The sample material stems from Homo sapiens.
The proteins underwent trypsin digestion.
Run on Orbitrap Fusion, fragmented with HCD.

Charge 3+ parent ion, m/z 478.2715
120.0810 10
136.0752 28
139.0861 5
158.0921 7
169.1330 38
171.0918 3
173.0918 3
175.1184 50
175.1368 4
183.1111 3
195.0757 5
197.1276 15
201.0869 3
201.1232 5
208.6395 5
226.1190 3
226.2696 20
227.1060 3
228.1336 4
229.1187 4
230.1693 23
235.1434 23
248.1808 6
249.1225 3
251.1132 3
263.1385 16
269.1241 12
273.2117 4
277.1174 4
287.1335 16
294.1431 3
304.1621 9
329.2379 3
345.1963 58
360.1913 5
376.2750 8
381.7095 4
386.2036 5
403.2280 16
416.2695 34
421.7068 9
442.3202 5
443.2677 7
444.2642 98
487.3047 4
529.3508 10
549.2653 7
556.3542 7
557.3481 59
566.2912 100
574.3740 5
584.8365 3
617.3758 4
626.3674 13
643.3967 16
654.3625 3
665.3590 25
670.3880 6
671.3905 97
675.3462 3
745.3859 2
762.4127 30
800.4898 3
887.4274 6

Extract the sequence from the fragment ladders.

At charge 3+, a precursor m/z of 478.2715 gives a neutral mass of 1431.793 Da.

Reading the y ions from the C-terminus, with water plus a proton (19.018) as the start:
y1 175.1184: +156.1006 = R
y2 304.1621: +129.0437 = E
y3 403.2280: +99.0659 = V
y4 566.2912: +163.0632 = Y
y5 665.3590: +99.0678 = V
y6 762.4127: +97.0537 = P
MH+ minus the last y ion: 670.39 = residues left unassigned

b series read N-terminus first; origin at a proton (1.007):
b1 345.1963: +344.1890 = D with the terminal +229.16
b2 444.2642: +99.0679 = V
b3 557.3481: +113.0839 = L/I
b4 671.3905: +114.0424 = N

The peptide that matches is (+229.16)-DVLNPVYVER, with a calculated mass of 1431.792 Da. The ladders do not distinguish L from I.

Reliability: 99%
Annotated peaks: 136.08: immonium Y, 158.09: y1-NH3+, 169.13: internal PV-CO, 175.12: y1+, 197.13: internal PV, 201.12: internal VE-CO, 228.13: internal LN, 229.12: internal VE, 230.17: intact tag, 235.14: internal VY-CO, 263.14: internal VY, 287.13: y2-NH3+, 304.16: y2+, 345.20: b1+, 360.19: internal PVY, 381.71: y6++, 386.20: y3-NH3+, 403.23: y3+, 416.27: a2+, 444.26: b2+, 529.35: a3+, 549.27: y4-NH3+, 557.35: b3+, 566.29: y4+, 643.40: a4+, 654.36: b4-NH3+, 665.36: y5+, 671.39: b4+, 745.39: y6-NH3+, 762.41: y6+